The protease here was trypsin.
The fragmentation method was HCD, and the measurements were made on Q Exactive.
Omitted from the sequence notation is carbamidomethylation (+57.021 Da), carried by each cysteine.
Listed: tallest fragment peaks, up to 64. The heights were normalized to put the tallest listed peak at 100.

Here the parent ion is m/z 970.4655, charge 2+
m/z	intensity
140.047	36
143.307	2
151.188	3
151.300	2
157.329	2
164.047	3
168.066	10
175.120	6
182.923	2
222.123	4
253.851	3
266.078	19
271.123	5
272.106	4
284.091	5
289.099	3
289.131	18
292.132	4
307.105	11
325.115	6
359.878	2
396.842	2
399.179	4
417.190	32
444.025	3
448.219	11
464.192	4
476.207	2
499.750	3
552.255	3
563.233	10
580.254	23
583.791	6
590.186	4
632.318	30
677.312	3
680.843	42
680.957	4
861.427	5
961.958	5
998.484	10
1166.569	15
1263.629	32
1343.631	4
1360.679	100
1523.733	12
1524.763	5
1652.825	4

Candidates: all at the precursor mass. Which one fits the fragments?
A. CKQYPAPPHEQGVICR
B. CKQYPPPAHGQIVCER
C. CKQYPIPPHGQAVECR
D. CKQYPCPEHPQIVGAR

CKQYPPPAHGQIVCER (B). Totals of matched b and y ions: 13 for A, 16 for B, 11 for C and 10 for D.

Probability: 0.99
What each peak is: {"y1": 175.120, "y3": 464.192, "y7": 861.427, "y8": 998.484, "y8++": 499.750, "y10": 1166.569, "y10++": 583.791, "y11": 1263.629, "y11++": 632.318, "y12": 1360.679, "y12++": 680.843, "y13": 1523.733, "b2": 289.131, "b3": 417.190, "b4": 580.254, "b5": 677.312, "b2-H2O": 271.123, "b2-NH3": 272.106, "b3-H2O": 399.179, "b4-NH3": 563.233, "p-NH3++": 961.958}